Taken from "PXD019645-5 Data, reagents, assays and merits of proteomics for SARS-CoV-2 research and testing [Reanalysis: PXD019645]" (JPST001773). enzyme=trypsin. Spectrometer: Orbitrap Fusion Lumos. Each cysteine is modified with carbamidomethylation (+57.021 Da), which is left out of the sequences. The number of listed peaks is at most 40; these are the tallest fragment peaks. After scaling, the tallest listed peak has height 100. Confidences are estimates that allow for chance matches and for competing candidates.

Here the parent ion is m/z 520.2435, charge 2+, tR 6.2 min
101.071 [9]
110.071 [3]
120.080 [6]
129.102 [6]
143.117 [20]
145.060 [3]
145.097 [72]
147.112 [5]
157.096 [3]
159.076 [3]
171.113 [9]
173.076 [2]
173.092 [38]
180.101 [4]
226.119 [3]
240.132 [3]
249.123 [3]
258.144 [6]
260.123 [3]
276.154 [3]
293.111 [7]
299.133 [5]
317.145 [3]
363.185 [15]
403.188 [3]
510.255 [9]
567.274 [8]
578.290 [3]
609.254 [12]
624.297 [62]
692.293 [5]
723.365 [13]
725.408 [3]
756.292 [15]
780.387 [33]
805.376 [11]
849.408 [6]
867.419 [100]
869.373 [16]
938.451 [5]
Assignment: AVLM(+15.99)MDSEK - 98%
Chemical formula: C42H74N10O16S2 | Mass error: -0.1 ppm | Explained intensity: 23% | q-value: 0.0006 | Order taken from the database: A1-V2, M5-D6
Matched peaks:
mz,ion
147.112,y_1 +K
276.154,y_2 +E
363.185,y_3 +S
609.254,y_5 +MD
756.292,y_6 +M(+15.99)
869.373,y_7 +L
171.113,b_2 +AV
129.102,y_1-H2O
258.144,y_2-H2O
692.293,y_6-CH4SO
805.376,y_7-CH4SO
143.117,a_2